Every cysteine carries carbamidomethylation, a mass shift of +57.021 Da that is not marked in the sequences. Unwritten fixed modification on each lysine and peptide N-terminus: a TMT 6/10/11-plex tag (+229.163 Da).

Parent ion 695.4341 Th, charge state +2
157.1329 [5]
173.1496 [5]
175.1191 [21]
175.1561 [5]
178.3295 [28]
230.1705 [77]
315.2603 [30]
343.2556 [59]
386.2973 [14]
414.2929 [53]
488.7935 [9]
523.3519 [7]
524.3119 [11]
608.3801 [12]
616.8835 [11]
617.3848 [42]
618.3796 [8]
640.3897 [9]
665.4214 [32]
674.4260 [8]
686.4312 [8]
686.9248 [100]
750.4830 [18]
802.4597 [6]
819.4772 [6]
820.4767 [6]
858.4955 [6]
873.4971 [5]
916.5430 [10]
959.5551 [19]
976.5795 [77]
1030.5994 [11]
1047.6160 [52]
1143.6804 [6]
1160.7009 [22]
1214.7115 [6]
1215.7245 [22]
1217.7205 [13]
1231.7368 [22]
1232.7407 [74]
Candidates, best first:
- LAPEFAKR	secure
Mods: only the fixed ones; Formula: C59[13C]8H110N14[15N]2O15; Matched intensity: 63%; Bond coverage: 5 of 7; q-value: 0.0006; Protein: Peroxiredoxin-6 (PRDX6, P30041); Location: 57-64; Species: Homo sapiens; Measured neutral mass: 1388.854 Da; Stretches of unproven order: P3-E4, F5-A6
Labelled peaks: {"y1": 175.12, "y4": 750.48, "y6": 976.58, "y6 2+": 488.79, "y7": 1047.62, "y7 2+": 524.31, "b1": 343.26, "b2": 414.29, "b4": 640.39, "b6": 858.50, "b7 2+": 608.38, "y6-NH3": 959.56, "y7-NH3": 1030.60, "a1": 315.26, "a2": 386.30, "precursor-H2O 2+": 686.43, "precursor-NH3 2+": 686.92, "tag ion": 230.17}

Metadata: Source organism: Homo sapiens. The sample: material: cultured cells. Proteins were cut into peptides with trypsin. Mass spectrometer: Orbitrap Fusion Lumos. Fragmentation method: HCD.